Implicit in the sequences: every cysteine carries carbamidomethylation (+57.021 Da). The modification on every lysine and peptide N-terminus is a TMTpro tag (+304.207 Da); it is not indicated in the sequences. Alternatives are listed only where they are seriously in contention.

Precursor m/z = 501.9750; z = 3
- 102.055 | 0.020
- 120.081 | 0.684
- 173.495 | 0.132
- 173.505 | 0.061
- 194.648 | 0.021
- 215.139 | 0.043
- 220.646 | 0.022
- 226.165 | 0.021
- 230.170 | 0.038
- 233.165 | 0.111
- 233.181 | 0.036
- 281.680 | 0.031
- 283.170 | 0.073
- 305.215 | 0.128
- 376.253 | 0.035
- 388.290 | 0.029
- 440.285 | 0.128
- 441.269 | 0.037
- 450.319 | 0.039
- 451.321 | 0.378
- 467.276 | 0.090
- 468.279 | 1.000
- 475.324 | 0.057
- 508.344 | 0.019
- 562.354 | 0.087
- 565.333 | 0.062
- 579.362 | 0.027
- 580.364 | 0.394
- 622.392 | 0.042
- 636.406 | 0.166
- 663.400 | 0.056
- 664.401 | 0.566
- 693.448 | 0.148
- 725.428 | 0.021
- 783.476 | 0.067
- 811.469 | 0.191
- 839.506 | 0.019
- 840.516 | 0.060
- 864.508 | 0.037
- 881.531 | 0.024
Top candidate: YPVFLEK 99%
Mods: only the fixed ones
Elemental formula: C61[13C]14H116N10[15N]4O17
Theoretical neutral mass: 1502.8994 Da
Explained intensity: 79%
Backbone bonds with an ion: 6 of 6
Protein match: 26S proteasome non-ATPase regulatory subunit 5 (Psmd5, Q8BJY1)
Protein's organism: Mus musculus
Peak identities: immonium E = 102.055, immonium F = 120.081, y1^2 = 226.165, y2-18^2 = 281.680, cleaved tag = 305.215, a1 = 440.285, y1 = 451.321, b1 = 468.279, y2-18 = 562.354, b2 = 565.333, y2 = 580.364, a3 = 636.406, b3 = 664.401, y3 = 693.448, a4 = 783.476, b4 = 811.469, y4 = 840.516

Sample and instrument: The analysed material came from Mus musculus. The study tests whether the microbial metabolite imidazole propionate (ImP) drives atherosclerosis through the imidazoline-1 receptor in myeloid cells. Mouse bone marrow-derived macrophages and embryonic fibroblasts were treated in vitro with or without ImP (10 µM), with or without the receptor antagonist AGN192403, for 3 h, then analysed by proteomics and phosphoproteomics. The digestion used trypsin. Mass spectrometer Orbitrap Fusion, fragmentation HCD.